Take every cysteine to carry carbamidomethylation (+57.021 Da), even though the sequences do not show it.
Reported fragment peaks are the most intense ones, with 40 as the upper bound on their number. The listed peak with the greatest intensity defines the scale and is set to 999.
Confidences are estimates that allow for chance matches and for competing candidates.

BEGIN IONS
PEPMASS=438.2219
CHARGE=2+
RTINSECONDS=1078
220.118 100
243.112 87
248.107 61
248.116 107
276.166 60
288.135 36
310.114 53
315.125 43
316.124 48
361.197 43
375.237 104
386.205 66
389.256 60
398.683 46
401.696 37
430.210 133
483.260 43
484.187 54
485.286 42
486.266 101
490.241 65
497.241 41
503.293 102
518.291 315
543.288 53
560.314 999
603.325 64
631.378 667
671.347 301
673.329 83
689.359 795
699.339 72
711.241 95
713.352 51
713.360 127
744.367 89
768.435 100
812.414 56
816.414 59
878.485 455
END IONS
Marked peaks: 276.166 is y2 +TR; 375.237 is y3 +V; 503.293 is y4 +Q; 560.314 is y5 +G; 689.359 is y6 +E; 316.124 is b2 +WE; 485.286 is y4-H2O; 486.266 is y4-NH3; 543.288 is y5-NH3; 671.347 is y6-H2O; 484.187 is b4-NH3; 288.135 is a2; 386.205 is int GQVT
Putative peptide: WEGQVTR
Estimated confidence: confident
Theoretical neutral mass: 874.4297 Da
Explained intensity: 47%
Bond coverage: 5 of 6
Protein: 8-oxo-dGTP diphosphatase (CCNA_00876, A0A0H3C810)
Organism: Caulobacter vibrioides
Measured neutral mass: 874.429 Da

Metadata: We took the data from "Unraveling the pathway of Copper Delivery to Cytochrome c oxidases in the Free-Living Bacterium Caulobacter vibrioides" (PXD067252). The sample was taken from Caulobacter vibrioides NA1000. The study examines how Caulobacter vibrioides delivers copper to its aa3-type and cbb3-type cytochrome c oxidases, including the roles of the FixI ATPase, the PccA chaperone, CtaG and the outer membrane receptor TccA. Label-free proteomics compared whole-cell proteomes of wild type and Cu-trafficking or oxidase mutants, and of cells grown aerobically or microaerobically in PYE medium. Recorded for this sample: strain: NA1000; material: whole cells. Protease for the digest: trypsin. Measurements were performed with timsTOF Pro as the instrument.